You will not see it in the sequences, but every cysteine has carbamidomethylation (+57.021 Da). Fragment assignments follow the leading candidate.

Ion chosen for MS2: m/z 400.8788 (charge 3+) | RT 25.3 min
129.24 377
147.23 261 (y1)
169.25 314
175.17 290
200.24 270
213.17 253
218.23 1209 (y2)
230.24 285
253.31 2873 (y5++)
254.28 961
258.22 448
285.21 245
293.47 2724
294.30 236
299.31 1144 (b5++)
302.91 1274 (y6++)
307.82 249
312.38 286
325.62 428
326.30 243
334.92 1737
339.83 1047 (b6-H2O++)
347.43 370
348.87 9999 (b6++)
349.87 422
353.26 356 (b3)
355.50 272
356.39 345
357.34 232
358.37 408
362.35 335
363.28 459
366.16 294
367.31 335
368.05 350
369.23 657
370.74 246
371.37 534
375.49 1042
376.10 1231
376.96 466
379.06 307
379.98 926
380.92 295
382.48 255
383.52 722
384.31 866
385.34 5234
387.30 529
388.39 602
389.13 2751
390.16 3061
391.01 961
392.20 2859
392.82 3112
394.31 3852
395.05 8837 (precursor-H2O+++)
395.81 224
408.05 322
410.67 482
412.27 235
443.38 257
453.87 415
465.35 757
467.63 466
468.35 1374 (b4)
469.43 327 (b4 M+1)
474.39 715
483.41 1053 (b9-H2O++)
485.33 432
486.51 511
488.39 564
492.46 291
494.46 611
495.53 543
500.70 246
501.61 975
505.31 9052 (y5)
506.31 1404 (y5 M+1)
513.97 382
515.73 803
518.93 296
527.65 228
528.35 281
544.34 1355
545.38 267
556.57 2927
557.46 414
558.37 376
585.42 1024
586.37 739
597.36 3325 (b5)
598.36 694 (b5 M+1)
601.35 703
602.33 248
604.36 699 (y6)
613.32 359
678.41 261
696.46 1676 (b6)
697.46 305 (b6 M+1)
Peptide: RPVDEVTGEAK 0.99
PTMs: none; Calculated mass: 1199.6146 Da; Share of listed intensity explained: 43%; Bonds covered: 6 of 10; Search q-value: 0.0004; Order not fixed by the main ion series: R1-V3, T7-E9

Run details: This one is from Magallana gigas. Sample conditions: material: gill mitochondria; extract: phosphoprotein-enriched mitochondrial proteins. Digestion enzyme: trypsin. Frag. method: CID. Fragment m/z values are accurate only to about 0.5.